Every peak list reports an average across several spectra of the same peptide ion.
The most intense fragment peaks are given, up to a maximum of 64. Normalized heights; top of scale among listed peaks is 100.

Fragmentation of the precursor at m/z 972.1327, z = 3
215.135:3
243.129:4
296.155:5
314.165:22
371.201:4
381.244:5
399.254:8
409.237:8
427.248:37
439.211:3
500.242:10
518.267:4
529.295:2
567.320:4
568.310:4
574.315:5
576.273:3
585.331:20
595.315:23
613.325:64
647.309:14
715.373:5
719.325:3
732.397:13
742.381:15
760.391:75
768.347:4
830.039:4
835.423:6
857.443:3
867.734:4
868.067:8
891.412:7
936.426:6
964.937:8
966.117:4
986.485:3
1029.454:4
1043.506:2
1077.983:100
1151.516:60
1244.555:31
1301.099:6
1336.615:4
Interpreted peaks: 439.211 [y3], 835.423 [y6], 936.426 [y15^2+], 964.937 [y16^2+], 1029.454 [y17^2+], 1077.983 [y18^2+], 1151.516 [y19^2+], 1244.555 [y20^2+], 1301.099 [y21^2+], 867.734 [y21^3+], 1336.615 [y22^2+], 891.412 [y22^3+], 243.129 [b2], 314.165 [b3], 427.248 [b4], 613.325 [b5], 760.391 [b6], 857.443 [b7], 986.485 [b8], 1043.506 [b9], 296.155 [b3-H2O], 409.237 [b4-H2O], 595.315 [b5-H2O], 742.381 [b6-H2O], 215.135 [a2], 399.254 [a4], 585.331 [a5], 732.397 [a6], 966.117 [precursor-H2O^3+], 371.201 [internal-ALW], 518.267 [internal-ALWF], 868.067 [y21^3+ isotope]
Putative IDs:
#1 EIALWFPEGPADWQSSQHPWIYEK [0.90]
Calculated mass: 2913.3762 Da
Intensity explained: 90%
Backbone bonds with an ion: 10 of 23
Species: Zea mays
Residues the ladder does not order: E1-I2, P10-H18, P19-I21, Y22-K24

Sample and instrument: Sample from Zea mays. The data were collected using CID fragmentation.